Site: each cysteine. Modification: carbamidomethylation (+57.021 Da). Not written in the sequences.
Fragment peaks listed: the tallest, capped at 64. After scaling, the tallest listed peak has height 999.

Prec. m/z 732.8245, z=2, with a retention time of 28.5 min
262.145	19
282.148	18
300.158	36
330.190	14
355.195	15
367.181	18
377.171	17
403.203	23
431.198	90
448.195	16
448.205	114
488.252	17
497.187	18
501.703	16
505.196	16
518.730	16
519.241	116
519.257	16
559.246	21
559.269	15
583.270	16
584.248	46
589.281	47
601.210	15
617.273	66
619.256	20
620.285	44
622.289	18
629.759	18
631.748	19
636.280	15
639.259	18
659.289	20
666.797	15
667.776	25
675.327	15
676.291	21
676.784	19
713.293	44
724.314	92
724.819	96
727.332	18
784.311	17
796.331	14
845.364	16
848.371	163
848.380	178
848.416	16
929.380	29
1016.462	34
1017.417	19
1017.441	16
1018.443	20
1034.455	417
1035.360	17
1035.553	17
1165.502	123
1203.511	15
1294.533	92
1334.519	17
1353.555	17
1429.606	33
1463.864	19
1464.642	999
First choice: LGEMWNNTAADDK (near certain, 99%)
Modifications: none
Chemical formula: C61H93N17O23S
Precursor mass error: -0.4 ppm
Explained intensity: 78%
Bond coverage: 10 of 12
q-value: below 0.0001
Measured neutral mass: 1463.634 Da
Order taken from the database: D12-K13
Annotated peaks: 282.15 = b3-H2O; 300.16 = b3; 377.17 = y3; 403.20 = a4; 431.20 = b4; 448.21 = y4; 519.24 = y5; 589.28 = a5; 617.27 = b5; 620.29 = y6; 639.26 = y11-NH3++; 667.78 = y12-NH3++; 676.29 = y12++; 713.29 = b6-H2O; 724.31 = prec-NH3++; 724.82 = prec-NH3++ isotope; 845.36 = b7; 848.37 = y8; 929.38 = b8-NH3; 1016.46 = y9-H2O; 1017.42 = y9-NH3; 1017.44 = b9; 1018.44 = b9 isotope; 1034.46 = y9; 1165.50 = y10; 1203.51 = b11; 1294.53 = y11; 1334.52 = y12-NH3; 1464.64 = prec

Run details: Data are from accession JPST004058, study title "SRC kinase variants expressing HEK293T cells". The sample material stems from Homo sapiens. Sample details: strain: HEK293T; material: cell lysate; extract: TiO2 phosphopeptide enrichment. Cleavage enzyme: trypsin.